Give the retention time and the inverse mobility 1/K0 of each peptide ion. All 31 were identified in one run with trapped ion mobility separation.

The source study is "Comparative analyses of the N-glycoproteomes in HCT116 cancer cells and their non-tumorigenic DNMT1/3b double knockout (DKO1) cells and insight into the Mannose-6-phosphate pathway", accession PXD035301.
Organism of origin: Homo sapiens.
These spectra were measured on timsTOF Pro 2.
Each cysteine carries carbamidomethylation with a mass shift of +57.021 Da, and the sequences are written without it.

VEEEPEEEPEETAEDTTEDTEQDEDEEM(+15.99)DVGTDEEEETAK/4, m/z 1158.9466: 51.6 min, 1/K0 0.942
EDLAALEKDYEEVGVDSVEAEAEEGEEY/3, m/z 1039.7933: 91.3 min, 1/K0 1.073
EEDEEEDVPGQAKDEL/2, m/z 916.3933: 40.2 min, 1/K0 1.061
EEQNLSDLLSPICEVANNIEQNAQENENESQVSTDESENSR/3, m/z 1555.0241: 97.1 min, 1/K0 1.238
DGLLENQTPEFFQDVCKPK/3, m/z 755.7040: 69.7 min, 1/K0 0.954
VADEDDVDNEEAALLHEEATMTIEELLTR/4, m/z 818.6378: 98.2 min, 1/K0 1.003
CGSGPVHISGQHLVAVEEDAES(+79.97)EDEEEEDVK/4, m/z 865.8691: 52.5 min, 1/K0 0.911
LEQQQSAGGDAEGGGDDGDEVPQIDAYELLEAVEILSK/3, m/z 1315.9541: 102.1 min, 1/K0 1.142
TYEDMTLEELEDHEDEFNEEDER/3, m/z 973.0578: 69.5 min, 1/K0 0.978
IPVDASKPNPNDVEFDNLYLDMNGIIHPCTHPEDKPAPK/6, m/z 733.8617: 75.4 min, 1/K0 0.967
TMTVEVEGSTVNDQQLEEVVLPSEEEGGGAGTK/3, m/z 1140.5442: 75.4 min, 1/K0 1.080
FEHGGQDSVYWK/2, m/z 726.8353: 28.2 min, 1/K0 0.969
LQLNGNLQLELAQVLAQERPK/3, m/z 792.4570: 86.2 min, 1/K0 1.031
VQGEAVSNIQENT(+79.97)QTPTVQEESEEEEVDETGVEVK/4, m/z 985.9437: 61.9 min, 1/K0 1.091
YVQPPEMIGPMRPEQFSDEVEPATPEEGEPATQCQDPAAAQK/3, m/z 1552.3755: 71.0 min, 1/K0 1.238
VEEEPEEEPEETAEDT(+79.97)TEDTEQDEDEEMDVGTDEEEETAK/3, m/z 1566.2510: 59.5 min, 1/K0 1.202
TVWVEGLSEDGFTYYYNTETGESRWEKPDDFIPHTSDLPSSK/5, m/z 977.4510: 84.9 min, 1/K0 1.090
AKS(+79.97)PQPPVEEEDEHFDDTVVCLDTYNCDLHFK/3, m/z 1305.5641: 72.4 min, 1/K0 1.160
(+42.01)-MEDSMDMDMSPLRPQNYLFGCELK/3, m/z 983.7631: 95.4 min, 1/K0 1.028
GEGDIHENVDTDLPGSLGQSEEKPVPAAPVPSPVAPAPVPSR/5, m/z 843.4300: 67.9 min, 1/K0 1.043
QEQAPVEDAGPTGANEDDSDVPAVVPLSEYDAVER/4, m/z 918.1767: 75.8 min, 1/K0 1.043
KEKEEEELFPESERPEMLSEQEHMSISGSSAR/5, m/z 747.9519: 51.7 min, 1/K0 0.956
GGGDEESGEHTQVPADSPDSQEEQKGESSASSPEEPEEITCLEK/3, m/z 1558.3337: 45.2 min, 1/K0 1.196
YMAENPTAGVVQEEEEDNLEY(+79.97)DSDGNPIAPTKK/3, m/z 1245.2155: 66.8 min, 1/K0 1.128
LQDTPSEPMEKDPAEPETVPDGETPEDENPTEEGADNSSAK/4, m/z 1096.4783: 48.9 min, 1/K0 0.929
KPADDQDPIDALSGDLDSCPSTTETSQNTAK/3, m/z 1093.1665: 61.0 min, 1/K0 1.037
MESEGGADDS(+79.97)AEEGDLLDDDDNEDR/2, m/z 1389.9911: 51.9 min, 1/K0 1.247
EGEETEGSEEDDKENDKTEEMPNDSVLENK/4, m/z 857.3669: 34.4 min, 1/K0 0.932
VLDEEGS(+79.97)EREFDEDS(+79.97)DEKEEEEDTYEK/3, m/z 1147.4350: 45.1 min, 1/K0 1.031
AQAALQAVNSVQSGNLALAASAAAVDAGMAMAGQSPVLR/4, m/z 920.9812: 98.4 min, 1/K0 1.150
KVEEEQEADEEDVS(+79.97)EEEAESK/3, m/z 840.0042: 26.7 min, 1/K0 0.891